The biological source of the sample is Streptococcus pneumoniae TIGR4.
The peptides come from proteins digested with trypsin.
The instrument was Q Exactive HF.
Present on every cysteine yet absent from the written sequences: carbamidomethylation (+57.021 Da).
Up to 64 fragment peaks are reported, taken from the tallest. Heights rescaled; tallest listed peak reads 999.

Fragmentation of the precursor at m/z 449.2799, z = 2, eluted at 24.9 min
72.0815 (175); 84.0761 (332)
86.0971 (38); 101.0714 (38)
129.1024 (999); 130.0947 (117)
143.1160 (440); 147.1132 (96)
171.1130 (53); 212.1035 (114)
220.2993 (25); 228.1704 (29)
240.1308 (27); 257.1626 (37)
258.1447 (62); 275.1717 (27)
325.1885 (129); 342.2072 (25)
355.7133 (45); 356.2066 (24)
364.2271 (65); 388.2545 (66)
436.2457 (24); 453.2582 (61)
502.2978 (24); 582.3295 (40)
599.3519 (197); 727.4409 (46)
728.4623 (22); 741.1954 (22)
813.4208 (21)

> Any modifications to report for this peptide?
Modifications to report: none.

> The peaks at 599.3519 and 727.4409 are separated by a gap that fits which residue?
Observed 128.0890, residue mass 128.0950, matched to lysine (K).

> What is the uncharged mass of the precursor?
The m/z less the proton mass (1.00728), all multiplied by 2, is 896.545 Da.

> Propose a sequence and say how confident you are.
1. AVKPNLQK (high, 99%)

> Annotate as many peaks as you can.
immonium V (72.0815), immonium L/I (86.0971), immonium Q (101.0714), y1-H2O (129.1024), a2 (143.1160), y1 (147.1132), b2 (171.1130), internal PN (212.1035), internal VK (228.1704), y2-H2O (257.1626), y2-NH3 (258.1447), y2 (275.1717), internal PNL (325.1885), y6-NH3^2 (355.7133), y6^2 (364.2271), y3 (388.2545), y4 (502.2978), y5-NH3 (582.3295), y5 (599.3519), y6 (727.4409)

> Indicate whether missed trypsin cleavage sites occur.
No, none.

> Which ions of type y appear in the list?
y1, y2, y3, y4, y5 and y6.